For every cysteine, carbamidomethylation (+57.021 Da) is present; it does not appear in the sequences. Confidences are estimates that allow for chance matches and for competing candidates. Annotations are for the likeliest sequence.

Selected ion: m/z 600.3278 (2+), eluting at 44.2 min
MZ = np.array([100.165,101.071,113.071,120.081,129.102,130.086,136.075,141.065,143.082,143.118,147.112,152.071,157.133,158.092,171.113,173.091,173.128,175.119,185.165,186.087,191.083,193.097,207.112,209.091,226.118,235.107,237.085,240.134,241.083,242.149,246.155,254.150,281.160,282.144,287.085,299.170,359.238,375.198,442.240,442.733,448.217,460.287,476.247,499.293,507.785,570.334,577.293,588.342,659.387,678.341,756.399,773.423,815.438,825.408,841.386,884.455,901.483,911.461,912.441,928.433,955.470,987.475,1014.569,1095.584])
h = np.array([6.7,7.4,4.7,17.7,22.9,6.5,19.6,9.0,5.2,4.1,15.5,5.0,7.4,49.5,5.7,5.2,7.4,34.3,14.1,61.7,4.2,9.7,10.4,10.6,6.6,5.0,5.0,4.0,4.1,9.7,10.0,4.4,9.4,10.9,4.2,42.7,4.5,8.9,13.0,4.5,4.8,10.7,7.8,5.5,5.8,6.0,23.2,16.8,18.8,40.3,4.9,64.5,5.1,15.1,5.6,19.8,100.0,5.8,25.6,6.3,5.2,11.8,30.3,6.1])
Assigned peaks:
175.119: y1
246.155: y2
359.238: y3
460.287: y4
588.342: y5
659.387: y6
773.423: y7
901.483: y8
1014.569: y9
507.785: y9^2
186.087: b2
299.170: b3
570.334: y5-H2O
756.399: y7-NH3
884.455: y8-NH3
442.240: y8-H2O^2
442.733: y8-NH3^2
281.160: b3-H2O
282.144: b3-NH3
158.092: a2
242.149: int(IQ)
101.071: imm Q
Proposed peptides:
1) NAIQNAQTLAR (confident, 99%)
Modifications: none
Formula: C49H86N18O17
Calculated mass: 1198.6418 Da
Precursor mass error: -0.7 ppm
Explained intensity: 57%
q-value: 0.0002
From protein: AAA+ ATPase domain-containing protein (Mp_4g17880, A0AAF6BB02)

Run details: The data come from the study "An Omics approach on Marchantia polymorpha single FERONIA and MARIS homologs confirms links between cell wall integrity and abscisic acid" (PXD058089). Source organism: Marchantia polymorpha. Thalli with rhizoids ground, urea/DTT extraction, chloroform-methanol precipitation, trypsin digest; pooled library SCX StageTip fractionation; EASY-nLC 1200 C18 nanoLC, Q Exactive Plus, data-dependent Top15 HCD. Experimental condition: run type: fraction series; material: thallus with rhizoids; pooled conditions: Tak-1, Tak-2, Mpfer-1, Mpmri-1; extract: strong cation exchange fractionation; fraction: SCX fraction 6. The proteins underwent trypsin digestion. The instrument in this experiment was Q Exactive Plus; ions were fragmented by HCD.